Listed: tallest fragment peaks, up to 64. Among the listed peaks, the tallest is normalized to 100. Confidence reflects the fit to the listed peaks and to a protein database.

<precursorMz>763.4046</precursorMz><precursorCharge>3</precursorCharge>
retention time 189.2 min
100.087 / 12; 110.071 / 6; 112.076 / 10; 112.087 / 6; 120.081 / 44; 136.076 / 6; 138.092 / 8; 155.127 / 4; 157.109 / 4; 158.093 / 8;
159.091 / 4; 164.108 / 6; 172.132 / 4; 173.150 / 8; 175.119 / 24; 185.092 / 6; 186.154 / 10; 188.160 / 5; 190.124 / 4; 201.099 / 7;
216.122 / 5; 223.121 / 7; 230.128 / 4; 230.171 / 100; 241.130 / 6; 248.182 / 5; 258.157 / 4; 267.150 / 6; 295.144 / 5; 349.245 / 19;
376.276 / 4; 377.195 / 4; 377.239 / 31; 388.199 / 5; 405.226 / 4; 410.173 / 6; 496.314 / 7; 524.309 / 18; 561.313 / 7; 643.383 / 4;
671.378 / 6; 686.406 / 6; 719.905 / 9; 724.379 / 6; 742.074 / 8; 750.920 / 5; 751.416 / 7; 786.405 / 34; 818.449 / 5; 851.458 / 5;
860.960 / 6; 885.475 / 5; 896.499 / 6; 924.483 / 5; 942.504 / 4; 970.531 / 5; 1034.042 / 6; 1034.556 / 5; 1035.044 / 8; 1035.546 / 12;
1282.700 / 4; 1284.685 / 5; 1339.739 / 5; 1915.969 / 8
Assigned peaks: 175.119 -> y1, 377.239 -> b1, 524.309 -> b2, 671.378 -> b3, 786.405 -> b4, 885.475 -> b5, 942.504 -> b6, 750.920 -> b9++, 860.960 -> b11++, 157.109 -> y1-H2O, 158.093 -> y1-NH3, 258.157 -> y2-CH4SO, 405.226 -> y3-CH4SO, 561.313 -> y5-CH4SO, 724.379 -> y6-CH4SO, 1339.739 -> y10-CH4SO, 924.483 -> b6-H2O, 349.245 -> a1, 496.314 -> a2, 643.383 -> a3, 742.074 -> precursor-CH4SO+++, 410.173 -> FFD internal, 112.087 -> immonium R-NH3, 120.081 -> immonium F, 136.076 -> immonium Y, 230.171 -> cleaved tag, 751.416 -> b9++ iso1
ID: (tmt)-FFFDVGSNK(tmt)YGVFM(ox)R
Est. probability: 99%
Modified residues: a TMT 6/10/11-plex tag on the N-terminus, a TMT 6/10/11-plex tag on K9 and oxidation on M14; Elemental formula: C103[13C]8H160N22[15N]2O26S; Monoisotopic mass: 2287.1865 Da; Matched intensity: 63%; Bonds covered: 9 of 14; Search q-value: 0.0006; Source protein: Transcriptional activator protein Pur-alpha (Pura, P42669); Protein positions: 230-244

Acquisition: Sample source (organism): Mus musculus. The study asks how a stem-loop in the 5' UTR of mouse Hoxa9 mRNA recruits ribosomes through rRNA expansion segment ES9S. RNA-protein complexes were pulled down with 4xS1m-aptamer fusion RNAs (Hoxa9 elements P3 and P4 in C3H/10T1/2 cell lysate; Hoxa9 IRES180 and an unrelated viral IRES in E11.5 embryo lysate) against an aptamer-only control, and quantified by TMT 6plex. The protease used was trypsin. The fragmentation method was HCD, and the measurements were made on LTQ Orbitrap Elite.